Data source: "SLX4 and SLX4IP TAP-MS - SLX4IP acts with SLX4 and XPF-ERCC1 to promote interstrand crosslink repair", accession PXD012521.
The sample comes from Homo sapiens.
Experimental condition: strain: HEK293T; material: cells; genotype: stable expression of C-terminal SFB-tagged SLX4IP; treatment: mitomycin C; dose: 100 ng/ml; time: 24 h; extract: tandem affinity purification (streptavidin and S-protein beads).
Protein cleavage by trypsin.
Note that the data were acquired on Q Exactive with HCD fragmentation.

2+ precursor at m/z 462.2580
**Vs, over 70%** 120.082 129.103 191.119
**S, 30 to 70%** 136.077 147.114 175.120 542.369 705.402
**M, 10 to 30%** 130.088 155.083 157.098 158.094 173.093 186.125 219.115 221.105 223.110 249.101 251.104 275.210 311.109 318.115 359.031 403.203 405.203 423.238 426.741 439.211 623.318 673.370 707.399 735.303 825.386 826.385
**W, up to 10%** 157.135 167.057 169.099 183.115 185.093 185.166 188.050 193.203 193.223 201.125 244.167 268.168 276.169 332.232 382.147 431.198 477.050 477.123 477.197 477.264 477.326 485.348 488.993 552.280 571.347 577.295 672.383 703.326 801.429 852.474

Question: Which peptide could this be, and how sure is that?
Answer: AFM(diox)GPLKK, 0.90

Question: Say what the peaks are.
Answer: 120.082 (imm. F), 129.103 (y1-H2O+), 130.088 (y1-NH3+), 147.114 (y1+), 191.119 (a2+), 219.115 (b2+), 268.168 (internal GPL), 275.210 (y2+), 318.115 (internal M(diox)GP), 382.147 (b3+), 426.741 (y7++), 431.198 (internal M(diox)GPL), 485.348 (y4+), 542.369 (y5+), 705.402 (y6+), 852.474 (y7+)

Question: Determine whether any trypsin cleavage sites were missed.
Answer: No cut occurred after K7, so the count is 1.

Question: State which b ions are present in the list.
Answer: b2 and b3.

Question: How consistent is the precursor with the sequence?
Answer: Error in ppm: +7.4 (calculated m/z 462.2546).